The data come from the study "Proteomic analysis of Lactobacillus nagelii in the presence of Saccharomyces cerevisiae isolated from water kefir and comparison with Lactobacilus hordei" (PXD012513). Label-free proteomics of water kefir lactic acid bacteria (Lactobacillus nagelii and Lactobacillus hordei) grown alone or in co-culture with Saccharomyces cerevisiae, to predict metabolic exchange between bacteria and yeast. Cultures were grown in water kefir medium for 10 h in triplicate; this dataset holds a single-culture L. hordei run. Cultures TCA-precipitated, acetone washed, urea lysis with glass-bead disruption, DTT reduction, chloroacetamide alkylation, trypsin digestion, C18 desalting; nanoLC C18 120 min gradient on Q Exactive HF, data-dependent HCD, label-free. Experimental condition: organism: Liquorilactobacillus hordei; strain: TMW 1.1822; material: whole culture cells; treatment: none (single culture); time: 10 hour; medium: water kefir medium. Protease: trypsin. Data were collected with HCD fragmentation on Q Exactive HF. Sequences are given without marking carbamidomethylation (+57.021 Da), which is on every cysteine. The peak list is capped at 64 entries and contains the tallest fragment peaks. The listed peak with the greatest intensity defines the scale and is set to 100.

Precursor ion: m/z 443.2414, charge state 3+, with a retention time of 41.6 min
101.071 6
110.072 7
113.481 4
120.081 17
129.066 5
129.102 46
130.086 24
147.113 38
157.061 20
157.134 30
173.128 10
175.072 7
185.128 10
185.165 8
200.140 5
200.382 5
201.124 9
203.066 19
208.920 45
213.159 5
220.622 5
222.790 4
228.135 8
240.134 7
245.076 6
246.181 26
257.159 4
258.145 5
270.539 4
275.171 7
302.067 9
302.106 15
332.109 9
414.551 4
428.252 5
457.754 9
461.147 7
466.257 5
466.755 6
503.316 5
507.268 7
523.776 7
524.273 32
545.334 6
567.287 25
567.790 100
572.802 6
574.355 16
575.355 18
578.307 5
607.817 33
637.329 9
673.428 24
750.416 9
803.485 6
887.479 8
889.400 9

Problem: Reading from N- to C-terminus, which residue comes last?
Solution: It is lysine (K).

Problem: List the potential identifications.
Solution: IAAGQHLTNFQK - very strong

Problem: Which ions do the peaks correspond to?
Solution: y1 147.113; y2 275.171; y5 637.329; y6 750.416; y7 887.479; y11++ 607.817; b2 185.128; b6 578.307; y1-H2O 129.102; y1-NH3 130.086; y2-H2O 257.159; y2-NH3 258.145; a2 157.134; Imm-Q 101.071; Imm-H 110.072; Imm-F 120.081